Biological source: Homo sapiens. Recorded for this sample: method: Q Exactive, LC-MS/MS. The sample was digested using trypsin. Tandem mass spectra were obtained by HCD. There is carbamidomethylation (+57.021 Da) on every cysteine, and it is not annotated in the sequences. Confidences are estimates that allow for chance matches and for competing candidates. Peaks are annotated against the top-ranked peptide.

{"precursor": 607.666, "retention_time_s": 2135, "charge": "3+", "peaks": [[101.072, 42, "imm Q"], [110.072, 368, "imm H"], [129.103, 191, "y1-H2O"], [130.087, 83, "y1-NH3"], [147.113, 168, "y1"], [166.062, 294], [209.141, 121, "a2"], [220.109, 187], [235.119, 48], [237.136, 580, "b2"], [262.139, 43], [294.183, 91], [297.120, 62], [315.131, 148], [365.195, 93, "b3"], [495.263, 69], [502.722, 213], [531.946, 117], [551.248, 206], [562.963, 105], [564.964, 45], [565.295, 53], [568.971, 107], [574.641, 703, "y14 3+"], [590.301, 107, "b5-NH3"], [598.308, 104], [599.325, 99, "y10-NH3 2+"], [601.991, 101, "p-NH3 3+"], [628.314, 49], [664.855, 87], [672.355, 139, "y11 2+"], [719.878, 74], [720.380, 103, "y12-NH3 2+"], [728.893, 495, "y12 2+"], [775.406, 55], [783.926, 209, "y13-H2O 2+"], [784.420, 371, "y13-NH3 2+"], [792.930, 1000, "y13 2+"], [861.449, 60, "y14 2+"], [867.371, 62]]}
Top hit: VHQLEQEQARRDALK, very likely, 90%
Mods: none
Formula: C76H129N27O25
Cleavages seen: 5 of 14
Protein: BSD domain-containing protein 1 (BSDC1, Q9NW68)
Species: Homo sapiens
Observed mass: 1819.976 Da